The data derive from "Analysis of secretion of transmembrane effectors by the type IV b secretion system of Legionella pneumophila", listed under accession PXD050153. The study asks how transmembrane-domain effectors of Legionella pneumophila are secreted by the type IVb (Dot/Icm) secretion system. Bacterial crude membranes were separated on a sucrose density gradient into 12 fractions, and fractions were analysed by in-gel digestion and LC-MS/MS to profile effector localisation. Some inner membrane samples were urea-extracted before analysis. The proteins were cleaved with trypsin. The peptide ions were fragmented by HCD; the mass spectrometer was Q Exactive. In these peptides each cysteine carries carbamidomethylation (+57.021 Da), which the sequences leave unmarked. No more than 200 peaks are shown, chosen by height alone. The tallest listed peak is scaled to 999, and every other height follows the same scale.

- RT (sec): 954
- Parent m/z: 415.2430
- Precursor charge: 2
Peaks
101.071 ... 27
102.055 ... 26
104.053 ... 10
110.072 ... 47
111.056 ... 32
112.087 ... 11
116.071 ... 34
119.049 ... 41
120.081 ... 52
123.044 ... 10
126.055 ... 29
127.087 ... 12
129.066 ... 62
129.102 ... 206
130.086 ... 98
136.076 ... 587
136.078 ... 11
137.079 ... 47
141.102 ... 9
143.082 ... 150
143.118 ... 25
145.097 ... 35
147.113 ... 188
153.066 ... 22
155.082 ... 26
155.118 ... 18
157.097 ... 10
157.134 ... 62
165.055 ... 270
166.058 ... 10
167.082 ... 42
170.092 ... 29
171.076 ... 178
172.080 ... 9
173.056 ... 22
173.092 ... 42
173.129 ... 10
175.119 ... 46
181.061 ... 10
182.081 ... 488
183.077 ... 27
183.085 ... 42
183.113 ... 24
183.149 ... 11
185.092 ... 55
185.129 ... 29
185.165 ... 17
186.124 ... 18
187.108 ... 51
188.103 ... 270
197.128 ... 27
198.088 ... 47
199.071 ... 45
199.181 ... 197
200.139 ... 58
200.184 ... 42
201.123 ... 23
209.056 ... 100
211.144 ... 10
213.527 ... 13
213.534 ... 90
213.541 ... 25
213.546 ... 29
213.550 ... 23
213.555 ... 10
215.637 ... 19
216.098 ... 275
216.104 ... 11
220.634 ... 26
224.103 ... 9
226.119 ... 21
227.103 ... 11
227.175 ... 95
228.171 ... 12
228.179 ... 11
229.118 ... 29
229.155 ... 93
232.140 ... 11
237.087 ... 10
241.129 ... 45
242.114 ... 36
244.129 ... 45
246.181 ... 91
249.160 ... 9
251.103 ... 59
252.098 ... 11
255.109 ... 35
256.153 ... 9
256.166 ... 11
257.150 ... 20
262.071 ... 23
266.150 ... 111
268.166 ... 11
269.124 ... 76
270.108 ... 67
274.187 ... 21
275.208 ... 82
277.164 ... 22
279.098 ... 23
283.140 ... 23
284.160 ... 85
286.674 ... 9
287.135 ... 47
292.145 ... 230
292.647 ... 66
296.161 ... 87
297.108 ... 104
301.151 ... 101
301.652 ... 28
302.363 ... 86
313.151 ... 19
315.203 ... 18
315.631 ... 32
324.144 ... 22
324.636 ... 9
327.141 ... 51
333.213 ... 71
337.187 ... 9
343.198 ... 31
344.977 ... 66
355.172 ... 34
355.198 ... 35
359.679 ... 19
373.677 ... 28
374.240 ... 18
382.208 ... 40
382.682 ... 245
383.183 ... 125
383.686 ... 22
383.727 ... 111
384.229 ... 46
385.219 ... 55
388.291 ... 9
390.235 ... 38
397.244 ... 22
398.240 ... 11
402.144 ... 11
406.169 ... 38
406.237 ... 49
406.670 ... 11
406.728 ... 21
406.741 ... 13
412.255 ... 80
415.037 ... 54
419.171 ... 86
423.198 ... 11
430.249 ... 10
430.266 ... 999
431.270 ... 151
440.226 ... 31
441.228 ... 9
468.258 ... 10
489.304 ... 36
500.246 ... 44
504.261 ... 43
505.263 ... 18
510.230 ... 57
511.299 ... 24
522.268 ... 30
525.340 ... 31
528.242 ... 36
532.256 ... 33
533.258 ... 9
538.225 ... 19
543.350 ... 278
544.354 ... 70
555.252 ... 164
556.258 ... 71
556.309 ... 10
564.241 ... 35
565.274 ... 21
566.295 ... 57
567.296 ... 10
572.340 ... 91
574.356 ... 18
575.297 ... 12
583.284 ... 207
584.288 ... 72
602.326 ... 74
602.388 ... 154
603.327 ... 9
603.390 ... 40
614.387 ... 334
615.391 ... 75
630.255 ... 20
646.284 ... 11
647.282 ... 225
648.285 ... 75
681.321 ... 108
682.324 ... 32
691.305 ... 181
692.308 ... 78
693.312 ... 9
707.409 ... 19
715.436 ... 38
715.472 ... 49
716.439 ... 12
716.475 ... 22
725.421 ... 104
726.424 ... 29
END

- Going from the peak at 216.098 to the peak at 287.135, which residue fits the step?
  The separation is 71.037, consistent with alanine (A) at residue mass 71.037.

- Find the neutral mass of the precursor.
  In daltons, 828.471, from (m/z − 1.00728) × 2.

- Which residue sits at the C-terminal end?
  K, lysine.

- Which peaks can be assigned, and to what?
  147.113 = y1, 246.181 = y2, 333.213 = y3, 430.266 = y4, 215.637 = y4++, 543.350 = y5, 614.387 = y6, 715.436 = y7, 216.098 = b2, 287.135 = b3, 129.102 = y1-H2O, 130.086 = y1-NH3, 228.171 = y2-H2O, 229.155 = y2-NH3, 315.203 = y3-H2O, 412.255 = y4-H2O, 525.340 = y5-H2O, 198.088 = b2-H2O, 199.071 = b2-NH3, 269.124 = b3-H2O, 270.108 = b3-NH3, 382.208 = b4-H2O, 566.295 = b6-H2O, 188.103 = a2, 406.237 = prec-H2O++, 406.728 = prec-NH3++, 266.150 = int. PSV-H2O, 284.160 = int. PSV, 397.244 = int. IPSV, 406.741 = prec-H2O++ isotope, 431.270 = y4 isotope, 544.354 = y5 isotope, 567.296 = b6-H2O isotope, 615.391 = y6 isotope, 716.439 = y7 isotope

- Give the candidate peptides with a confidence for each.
  1) NTAIPSVK	99%

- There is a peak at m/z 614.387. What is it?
  The peak at m/z 614.387 belongs to y6, i.e. the last 6 residues (AIPSVK), charge 1+.

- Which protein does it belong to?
  Thiol:disulfide interchange protein DsbD (dsbD_2, A0A378K5L8), residues 312 to 319.

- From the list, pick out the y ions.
  y1, y2, y3, y4, y5, y6 and y7.